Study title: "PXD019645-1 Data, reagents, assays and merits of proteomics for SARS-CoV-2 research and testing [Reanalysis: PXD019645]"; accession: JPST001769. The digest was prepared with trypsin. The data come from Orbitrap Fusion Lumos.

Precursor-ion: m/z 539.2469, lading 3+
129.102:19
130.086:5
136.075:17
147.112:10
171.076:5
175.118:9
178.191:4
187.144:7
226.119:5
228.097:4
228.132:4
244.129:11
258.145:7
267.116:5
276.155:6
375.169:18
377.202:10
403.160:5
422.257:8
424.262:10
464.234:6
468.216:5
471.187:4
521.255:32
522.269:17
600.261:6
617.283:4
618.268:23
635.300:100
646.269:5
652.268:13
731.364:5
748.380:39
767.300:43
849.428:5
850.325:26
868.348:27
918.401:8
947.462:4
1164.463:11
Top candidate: KDMYNDTLNGSTEK, very strong, 99%
Formula: C66H106N18O27S
Precursor error: -0.4 ppm
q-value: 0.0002
Fragment annotation: y6 at 635.300, b6 at 767.300, y7 at 748.380, y5 at 521.255, b7 at 868.348, y6-NH3 at 618.268, y1-H2O at 129.102, b3 at 375.169, immonium Y at 136.075, b5 at 652.268, b2 at 244.129, y1 at 147.112, y3 at 377.202, y2-H2O at 258.145, y2 at 276.155, y4 at 464.234, y8 at 849.428, b2-H2O at 226.119, y1-NH3 at 130.086, LN internal at 228.132, y6-H2O at 617.283